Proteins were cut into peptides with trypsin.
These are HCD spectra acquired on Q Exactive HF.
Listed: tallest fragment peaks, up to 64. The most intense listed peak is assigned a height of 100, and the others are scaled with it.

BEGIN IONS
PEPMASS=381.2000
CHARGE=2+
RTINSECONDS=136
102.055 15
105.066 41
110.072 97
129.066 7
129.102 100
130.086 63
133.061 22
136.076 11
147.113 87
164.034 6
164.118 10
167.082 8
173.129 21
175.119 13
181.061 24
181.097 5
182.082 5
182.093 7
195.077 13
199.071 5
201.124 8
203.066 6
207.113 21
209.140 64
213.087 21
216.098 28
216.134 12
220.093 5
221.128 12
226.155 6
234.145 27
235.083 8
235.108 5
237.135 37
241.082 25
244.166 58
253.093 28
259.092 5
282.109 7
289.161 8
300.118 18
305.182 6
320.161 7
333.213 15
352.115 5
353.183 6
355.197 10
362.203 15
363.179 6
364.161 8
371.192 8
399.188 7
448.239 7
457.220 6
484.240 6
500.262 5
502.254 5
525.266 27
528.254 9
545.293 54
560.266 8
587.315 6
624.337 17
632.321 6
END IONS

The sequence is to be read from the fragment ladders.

The uncharged mass of the precursor at m/z 381.2000 (2+) is 760.385 Da.

We read the y series from the C-terminus, starting from water plus a proton (19.018):
y1 147.113: +128.095 = K
y2 234.145: +87.032 = S
y3 305.182: +71.037 = A
y4 362.203: +57.021 = G
y5 525.266: +163.063 = Y
y6 624.337: +99.071 = V
Going from the last y ion to the whole peptide (MH+): 137.06 = H

b ions: N-terminus first, starting mass one proton (1.007):
b2 237.135: +236.128 = a mass that would fit H + V
b4 457.220: +220.085 = a mass that would fit G + Y
b5 528.254: +71.034 = A
Beyond the last b ion, up to the whole peptide (MH+, less water): 215.13 = a mass that would fit K + S

This spectrum was matched to HVYGASK, which has a computed mass of 760.387 Da.

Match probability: 99%
Assignments:
129.102	y1-18
110.072	imm. H
147.113	y1
209.140	a2
130.086	y1-17
237.135	b2
216.098	internal GAS
525.266	y5
234.145	y2
624.337	y6
362.203	y4
216.134	y2-18
136.076	imm. Y
528.254	b5
320.161	internal VYG
305.182	y3
457.220	b4
500.262	a5